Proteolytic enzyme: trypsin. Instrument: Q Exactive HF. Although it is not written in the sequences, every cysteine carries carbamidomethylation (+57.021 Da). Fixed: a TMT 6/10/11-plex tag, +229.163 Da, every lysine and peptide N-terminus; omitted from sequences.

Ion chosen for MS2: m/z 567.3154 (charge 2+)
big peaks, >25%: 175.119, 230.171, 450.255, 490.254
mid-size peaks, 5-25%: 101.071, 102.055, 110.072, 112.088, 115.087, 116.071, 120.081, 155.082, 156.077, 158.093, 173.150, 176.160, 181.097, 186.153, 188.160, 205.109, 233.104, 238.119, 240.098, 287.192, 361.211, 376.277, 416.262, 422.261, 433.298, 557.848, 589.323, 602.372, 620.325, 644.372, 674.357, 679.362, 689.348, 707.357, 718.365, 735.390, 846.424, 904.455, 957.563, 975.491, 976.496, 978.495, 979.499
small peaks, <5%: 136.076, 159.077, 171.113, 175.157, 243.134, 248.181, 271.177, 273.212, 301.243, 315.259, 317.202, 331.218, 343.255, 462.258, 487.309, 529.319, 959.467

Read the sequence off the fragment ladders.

In neutral form, the 2+ precursor at m/z 567.3154 has a mass of 1132.616 Da.

y ions: C-terminus first, starting mass water plus a proton (19.018):
y1 175.119: +156.101 = R
y3 416.262: +241.143 = a gap that fits L/I + Q (order open)
y5 644.372: +228.110 = a gap that fits D + L/I, or E + V, or M + P (order open)
Gap between the last y ion and the whole peptide (MH+): 489.25 = a gap that fits E + M, after taking off the terminal +229.16 (order open)

Beginning at a proton (1.007), read the b ions from the N-terminus:
b1 361.211: +360.204 = M with the terminal +229.16
b2 490.254: +129.043 = E
b3 589.323: +99.069 = V
b4 718.365: +129.042 = E
b5 846.424: +128.059 = Q
Subtract the last b ion from the whole peptide (MH+, less water): 269.19 = a gap that fits L/I + R (order open)

b 846.424 plus y 175.119 differs from the neutral mass plus two protons by 113.09 = L/I

The sequence assigned to this spectrum is MEVEQLR, and its computed mass is 1132.611 Da. The masses do not tell L from I, so that choice is not read from the ladders.

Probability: 0.99
Peak annotations: Imm-Q at 101.071, Imm-E at 102.055, Imm-R-NH3 at 112.088, y1-NH3 at 158.093, y1 at 175.119, intact tag at 230.171, y2-NH3 at 271.177, b1 at 361.211, y3 at 416.262, a2 at 462.258, b2 at 490.254, b3 at 589.323, y5 at 644.372, b4 at 718.365, b5 at 846.424